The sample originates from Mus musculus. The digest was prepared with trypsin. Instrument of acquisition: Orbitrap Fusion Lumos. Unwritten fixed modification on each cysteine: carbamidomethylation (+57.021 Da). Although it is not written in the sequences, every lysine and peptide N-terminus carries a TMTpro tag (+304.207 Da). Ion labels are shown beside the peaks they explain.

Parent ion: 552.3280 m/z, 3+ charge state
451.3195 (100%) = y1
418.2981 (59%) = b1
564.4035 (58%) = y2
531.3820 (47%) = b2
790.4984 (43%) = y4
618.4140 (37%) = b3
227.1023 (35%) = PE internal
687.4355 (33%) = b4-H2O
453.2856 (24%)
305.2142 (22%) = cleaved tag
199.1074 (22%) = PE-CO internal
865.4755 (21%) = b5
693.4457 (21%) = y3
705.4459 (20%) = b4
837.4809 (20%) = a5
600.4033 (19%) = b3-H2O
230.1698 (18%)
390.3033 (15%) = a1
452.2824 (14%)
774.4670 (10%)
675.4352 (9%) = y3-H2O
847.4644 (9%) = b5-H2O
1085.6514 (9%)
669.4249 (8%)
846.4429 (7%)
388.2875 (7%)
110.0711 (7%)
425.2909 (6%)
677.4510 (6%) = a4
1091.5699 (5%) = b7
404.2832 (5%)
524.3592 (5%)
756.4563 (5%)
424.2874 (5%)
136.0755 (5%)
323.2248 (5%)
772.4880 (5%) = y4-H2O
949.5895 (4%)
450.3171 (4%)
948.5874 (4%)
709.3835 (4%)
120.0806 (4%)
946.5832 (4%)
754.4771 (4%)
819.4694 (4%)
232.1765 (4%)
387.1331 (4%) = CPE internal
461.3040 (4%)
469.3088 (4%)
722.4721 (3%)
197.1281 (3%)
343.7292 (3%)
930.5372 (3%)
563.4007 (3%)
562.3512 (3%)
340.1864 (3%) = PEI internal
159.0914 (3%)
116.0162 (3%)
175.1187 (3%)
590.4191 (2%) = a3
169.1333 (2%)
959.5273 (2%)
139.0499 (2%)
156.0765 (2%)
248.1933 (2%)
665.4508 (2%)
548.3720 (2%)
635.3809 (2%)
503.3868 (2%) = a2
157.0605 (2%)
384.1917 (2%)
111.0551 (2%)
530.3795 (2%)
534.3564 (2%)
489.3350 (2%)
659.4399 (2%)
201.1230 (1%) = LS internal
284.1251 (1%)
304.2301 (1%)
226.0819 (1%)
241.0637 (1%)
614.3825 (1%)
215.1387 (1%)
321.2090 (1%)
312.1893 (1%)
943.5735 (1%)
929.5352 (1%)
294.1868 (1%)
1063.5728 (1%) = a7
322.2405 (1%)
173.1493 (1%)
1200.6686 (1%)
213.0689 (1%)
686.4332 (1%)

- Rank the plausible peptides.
  ILSSCPEIK
Confidence: almost certain, 99%

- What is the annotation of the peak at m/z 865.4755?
  The peak at m/z 865.4755 is assigned to b5, which represents the first 5 residues (ILSSC), charge 1+.